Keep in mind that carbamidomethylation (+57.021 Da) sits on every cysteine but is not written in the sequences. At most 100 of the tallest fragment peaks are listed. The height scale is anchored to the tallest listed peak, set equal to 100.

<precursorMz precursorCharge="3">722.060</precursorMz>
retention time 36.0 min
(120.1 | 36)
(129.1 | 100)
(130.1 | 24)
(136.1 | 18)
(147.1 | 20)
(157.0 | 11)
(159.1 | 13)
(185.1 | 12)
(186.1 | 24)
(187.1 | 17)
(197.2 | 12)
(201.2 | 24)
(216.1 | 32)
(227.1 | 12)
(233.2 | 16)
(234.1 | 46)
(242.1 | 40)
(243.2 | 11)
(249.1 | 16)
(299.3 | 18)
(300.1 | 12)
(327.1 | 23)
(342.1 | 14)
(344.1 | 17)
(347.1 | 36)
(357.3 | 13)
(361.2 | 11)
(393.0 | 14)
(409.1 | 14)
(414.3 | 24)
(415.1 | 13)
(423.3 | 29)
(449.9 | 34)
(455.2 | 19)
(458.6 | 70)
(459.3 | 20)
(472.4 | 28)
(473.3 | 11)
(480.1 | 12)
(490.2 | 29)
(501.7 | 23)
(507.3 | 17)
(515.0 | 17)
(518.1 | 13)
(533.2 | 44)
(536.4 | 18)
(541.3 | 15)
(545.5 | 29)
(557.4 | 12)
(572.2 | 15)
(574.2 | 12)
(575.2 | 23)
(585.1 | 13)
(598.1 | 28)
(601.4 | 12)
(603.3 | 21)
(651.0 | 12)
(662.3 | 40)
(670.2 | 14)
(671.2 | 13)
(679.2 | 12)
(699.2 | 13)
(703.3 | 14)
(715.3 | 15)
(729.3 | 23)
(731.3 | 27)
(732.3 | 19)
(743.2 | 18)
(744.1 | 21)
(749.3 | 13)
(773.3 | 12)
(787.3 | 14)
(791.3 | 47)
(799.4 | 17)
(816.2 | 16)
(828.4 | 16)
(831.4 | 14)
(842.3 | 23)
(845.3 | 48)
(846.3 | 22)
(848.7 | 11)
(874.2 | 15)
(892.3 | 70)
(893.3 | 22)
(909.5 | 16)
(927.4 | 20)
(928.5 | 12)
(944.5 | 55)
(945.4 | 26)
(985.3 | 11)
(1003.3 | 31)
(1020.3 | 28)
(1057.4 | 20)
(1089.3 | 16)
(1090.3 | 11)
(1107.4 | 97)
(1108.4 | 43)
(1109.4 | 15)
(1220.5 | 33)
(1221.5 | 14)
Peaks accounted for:
m/z 120.1: Imm-F
m/z 129.1: y1-H2O
m/z 147.1: y1
m/z 159.1: Imm-W
m/z 234.1: y2
m/z 242.1: b2
m/z 347.1: y3
m/z 423.3: b7++
m/z 490.2: b4
m/z 533.2: y4
m/z 603.3: b5
m/z 662.3: y5
m/z 731.3: b6
m/z 773.3: y6-H2O
m/z 791.3: y6
m/z 828.4: b7-NH3
m/z 845.3: b7
m/z 846.3: b7 isotope
m/z 892.3: y7
m/z 893.3: y7 isotope
m/z 909.5: b15++
m/z 927.4: b8-NH3
m/z 928.5: b8-NH3 isotope
m/z 944.5: b8
m/z 945.4: b8 isotope
m/z 1020.3: y8
m/z 1107.4: y9
m/z 1108.4: y9 isotope
m/z 1220.5: y10
m/z 1221.5: y10 isotope
Proposed peptides: {"IKTFLQNVLSQTEEWLSK": "confident"}
Modifications: none; Elemental formula: C99H158N24O30; Theoretical neutral mass: 2163.1576 Da; Bonds covered: 15 of 17; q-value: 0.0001; Organism: Drosophila melanogaster

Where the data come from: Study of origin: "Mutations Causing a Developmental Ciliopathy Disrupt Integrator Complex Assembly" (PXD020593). The study covers Drosophila melanogaster and Homo sapiens. Sample details: strain: S2. The digesting enzyme was trypsin. The mass spectrometer was Orbitrap Fusion. Fragment masses are of low resolution, good to about 0.5 m/z.